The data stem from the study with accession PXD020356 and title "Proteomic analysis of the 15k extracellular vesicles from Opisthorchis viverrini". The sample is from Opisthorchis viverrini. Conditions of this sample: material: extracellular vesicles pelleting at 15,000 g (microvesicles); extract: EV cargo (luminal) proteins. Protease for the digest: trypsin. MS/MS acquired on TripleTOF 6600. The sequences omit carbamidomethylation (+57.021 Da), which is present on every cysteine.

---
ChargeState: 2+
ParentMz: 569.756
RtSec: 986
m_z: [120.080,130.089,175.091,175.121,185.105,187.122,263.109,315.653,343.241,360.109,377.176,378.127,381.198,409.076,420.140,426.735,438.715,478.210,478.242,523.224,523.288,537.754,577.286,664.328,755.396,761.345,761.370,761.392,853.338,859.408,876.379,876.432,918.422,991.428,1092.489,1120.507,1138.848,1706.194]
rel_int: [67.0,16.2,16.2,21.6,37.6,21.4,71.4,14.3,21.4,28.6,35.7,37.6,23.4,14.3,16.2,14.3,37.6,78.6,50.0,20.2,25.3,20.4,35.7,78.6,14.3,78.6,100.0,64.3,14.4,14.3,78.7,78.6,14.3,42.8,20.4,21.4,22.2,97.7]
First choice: FDDPSVTSDR (secure, 99%)
Intensity explained: 33%
Protein: Chaperone protein DnaK (T265_06061, A0A074ZLZ6)
Measured neutral mass: 1137.497 Da
Fragment assignments: 175.121 (y1); 377.176 (y3); 577.286 (y5); 664.328 (y6); 761.370 (y7); 381.198 (y7++); 438.715 (y8++); 991.428 (y9); 378.127 (b3); 120.080 (Imm-F)